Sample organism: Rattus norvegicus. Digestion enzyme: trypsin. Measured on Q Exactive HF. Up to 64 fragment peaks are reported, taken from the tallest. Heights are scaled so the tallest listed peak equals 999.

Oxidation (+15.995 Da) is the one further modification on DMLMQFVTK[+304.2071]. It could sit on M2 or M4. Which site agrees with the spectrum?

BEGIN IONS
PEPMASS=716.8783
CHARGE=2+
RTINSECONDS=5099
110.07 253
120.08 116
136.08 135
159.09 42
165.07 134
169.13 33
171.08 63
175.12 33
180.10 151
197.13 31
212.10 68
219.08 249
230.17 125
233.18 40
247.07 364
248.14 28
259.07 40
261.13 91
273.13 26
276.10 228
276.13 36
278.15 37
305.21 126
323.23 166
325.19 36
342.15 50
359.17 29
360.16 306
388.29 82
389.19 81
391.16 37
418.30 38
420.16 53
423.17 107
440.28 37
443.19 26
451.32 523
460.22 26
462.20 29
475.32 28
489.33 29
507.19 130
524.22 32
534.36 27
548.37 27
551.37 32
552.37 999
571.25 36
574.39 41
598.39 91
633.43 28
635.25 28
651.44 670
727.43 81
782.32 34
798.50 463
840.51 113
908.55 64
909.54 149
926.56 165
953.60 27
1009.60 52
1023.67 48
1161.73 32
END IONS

The observation of b2 at 247.07 and b3 at 360.16 is consistent with M4 and inconsistent with M2. The modification is on M4: DMLM[+15.9949]QFVTK[+304.2071].

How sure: confident, 99%
Assignments:
120.08 imm F
219.08 a2
247.07 b2
248.14 int(QF-28)
261.13 int(LM[+15.9949])
276.10 int(M[+15.9949]Q)
276.13 int(QF)
305.21 whole tag
342.15 b3-18
360.16 b3
389.19 int(LM[+15.9949]Q)
423.17 int(M[+15.9949]QF)
443.19 b4-64
451.32 y1
507.19 b4
534.36 y2-18
552.37 y2
571.25 b5-64
633.43 y3-18
635.25 b5
651.44 y3
782.32 b6
798.50 y4
908.55 y5-18
909.54 y5-17
926.56 y5
1009.60 y6-64